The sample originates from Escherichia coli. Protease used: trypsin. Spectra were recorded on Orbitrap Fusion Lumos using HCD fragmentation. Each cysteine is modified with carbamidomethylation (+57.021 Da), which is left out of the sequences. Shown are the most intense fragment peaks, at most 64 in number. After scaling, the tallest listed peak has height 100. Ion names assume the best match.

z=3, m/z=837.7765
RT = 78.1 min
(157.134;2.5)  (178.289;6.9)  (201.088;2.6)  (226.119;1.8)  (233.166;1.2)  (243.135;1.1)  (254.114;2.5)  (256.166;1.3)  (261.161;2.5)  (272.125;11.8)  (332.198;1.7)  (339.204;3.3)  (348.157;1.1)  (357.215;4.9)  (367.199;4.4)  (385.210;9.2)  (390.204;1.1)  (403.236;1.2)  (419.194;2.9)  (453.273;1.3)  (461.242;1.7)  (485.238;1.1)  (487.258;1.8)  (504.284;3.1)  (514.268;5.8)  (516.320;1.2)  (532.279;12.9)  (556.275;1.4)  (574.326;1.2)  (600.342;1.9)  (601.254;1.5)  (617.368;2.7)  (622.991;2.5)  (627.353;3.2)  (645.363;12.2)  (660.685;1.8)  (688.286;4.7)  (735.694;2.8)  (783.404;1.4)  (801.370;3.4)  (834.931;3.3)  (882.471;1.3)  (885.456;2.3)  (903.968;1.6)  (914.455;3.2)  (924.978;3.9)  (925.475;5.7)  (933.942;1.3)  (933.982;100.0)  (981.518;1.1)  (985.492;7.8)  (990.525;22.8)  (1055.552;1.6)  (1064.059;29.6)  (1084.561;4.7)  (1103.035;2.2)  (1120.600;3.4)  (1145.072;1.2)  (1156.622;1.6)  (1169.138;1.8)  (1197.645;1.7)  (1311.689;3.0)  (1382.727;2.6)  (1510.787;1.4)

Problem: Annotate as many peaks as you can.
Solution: 601.254 = y4 | 688.286 = y5 | 801.370 = y6 | 914.455 = y7 | 985.492 = y8 | 1084.561 = y9 | 1197.645 = y10 | 1311.689 = y11 | 1382.727 = y12 | 1510.787 = y13 | 834.931 = y15++ | 885.456 = y16++ | 933.982 = y17++ | 990.525 = y18++ | 1064.059 = y19++ | 1120.600 = y20++ | 201.088 = b2 | 272.125 = b3 | 385.210 = b4 | 532.279 = b5 | 645.363 = b6 | 924.978 = y17-H2O++ | 925.475 = y17-NH3++ | 981.518 = y18-H2O++ | 1055.552 = y19-NH3++ | 254.114 = b3-H2O | 367.199 = b4-H2O | 514.268 = b5-H2O | 627.353 = b6-H2O | 882.471 = b9-H2O | 357.215 = a4 | 504.284 = a5 | 617.368 = a6 | 233.166 = int. IF-CO | 256.166 = int. AAI | 261.161 = int. IF | 332.198 = int. AIF | 403.236 = int. AAIF | 485.238 = int. PTGTQ | 556.275 = int. PTGTQA

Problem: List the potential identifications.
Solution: EAAIFLPTGTQANLVALLSHCER - very high

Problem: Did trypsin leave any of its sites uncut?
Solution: There are none.